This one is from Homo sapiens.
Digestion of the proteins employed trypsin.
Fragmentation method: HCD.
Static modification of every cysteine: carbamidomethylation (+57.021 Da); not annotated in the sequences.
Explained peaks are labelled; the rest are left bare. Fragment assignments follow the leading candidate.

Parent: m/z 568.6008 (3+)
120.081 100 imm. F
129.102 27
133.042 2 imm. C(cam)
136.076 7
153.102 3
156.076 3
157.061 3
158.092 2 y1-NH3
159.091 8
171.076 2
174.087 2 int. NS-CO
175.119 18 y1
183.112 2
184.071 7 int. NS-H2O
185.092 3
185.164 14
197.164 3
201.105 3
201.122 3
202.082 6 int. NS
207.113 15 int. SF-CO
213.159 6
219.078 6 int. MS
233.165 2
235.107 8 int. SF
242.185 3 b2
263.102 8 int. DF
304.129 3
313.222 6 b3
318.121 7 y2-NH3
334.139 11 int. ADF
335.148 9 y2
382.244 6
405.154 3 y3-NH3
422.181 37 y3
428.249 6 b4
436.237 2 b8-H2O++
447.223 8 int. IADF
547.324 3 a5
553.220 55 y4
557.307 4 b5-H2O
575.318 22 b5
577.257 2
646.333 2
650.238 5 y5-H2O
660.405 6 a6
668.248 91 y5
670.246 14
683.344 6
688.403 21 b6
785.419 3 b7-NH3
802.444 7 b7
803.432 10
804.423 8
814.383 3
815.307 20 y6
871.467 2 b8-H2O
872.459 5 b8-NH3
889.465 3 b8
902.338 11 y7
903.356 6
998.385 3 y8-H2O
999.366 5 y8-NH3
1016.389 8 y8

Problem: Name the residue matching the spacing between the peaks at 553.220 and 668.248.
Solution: The gap amounts to 115.028; the matching residue is aspartate (D) at residue mass 115.027.

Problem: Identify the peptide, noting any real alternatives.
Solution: KIADFLNSFDMSCR
P(correct): 0.99

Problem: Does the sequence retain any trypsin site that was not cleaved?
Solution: After K1; 1 in total.